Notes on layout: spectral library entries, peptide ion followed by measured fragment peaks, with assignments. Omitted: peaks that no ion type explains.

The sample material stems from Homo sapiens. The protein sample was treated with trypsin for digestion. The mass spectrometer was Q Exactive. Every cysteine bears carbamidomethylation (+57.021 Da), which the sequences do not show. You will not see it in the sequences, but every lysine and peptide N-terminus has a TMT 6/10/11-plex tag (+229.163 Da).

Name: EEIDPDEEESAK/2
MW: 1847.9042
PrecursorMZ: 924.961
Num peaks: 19
230.170 999 tag ion
241.081 97 internal-EE-18
245.076 76 internal-DE
259.092 88 internal-EE
331.217 201 a1
342.129 93 internal-PDE
359.212 306 b1
376.275 275 y1
447.312 127 y2
460.258 125 a2
488.255 478 b2
534.345 186 y3
573.346 117 a3
601.344 137 b3
663.387 112 y4
716.365 785 b4
921.465 116 y6
928.438 100 b6
1133.551 205 y8
Posterior probability: 99%

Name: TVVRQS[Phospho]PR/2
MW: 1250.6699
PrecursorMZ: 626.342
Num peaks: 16
112.087 191 R-17 immonium
175.119 347 y1
230.170 492 tag ion
255.145 118 y2-17
272.171 704 y2
303.222 95 a1
331.217 302 b1
343.232 125 b4^2
430.286 333 b2
441.771 283 b6-98^2
529.354 286 b3
577.353 999 precursor-98^2
668.429 232 b4-17
685.455 189 b4
796.485 165 b5-17
882.533 321 b6-98
Posterior probability: 99%

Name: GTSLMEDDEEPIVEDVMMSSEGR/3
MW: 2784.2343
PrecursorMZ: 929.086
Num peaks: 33
112.087 97 R-17 immonium
158.092 202 y1-17
175.118 265 y1
183.149 704 internal-PI-28
211.144 495 internal-PI
215.113 128 y2-17
219.080 90 internal-MS
230.170 243 tag ion
232.140 470 y2
245.077 240 internal-ED
261.091 124 internal-ME
263.088 102 internal-MM
344.145 187 internal-VED
360.103 97 internal-EDD
376.118 113 internal-MED
388.239 146 b2
475.271 282 b3
535.248 265 y5
554.283 229 internal-PIVED
560.361 239 a4
588.354 999 b4
666.290 235 y6
719.396 563 b5
797.328 346 y7
848.441 236 b6
896.397 397 y8
963.465 234 b7
1011.420 233 y9
1078.490 515 b8
1140.462 326 y10
1207.537 269 b9
1239.534 310 y11
1336.578 453 b10
Posterior probability: 99%

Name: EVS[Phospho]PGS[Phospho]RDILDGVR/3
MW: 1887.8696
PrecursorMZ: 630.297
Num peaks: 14
158.092 167 y1-17
175.118 479 y1
230.170 999 tag ion
331.207 712 y3
359.212 293 b1
430.285 149 a2
446.235 116 y4
458.281 146 b2
527.302 411 b3-98
559.316 151 y5
583.819 148 y11-98^2
672.400 225 y6
769.410 133 y7-18
787.435 131 y7
Posterior probability: 99%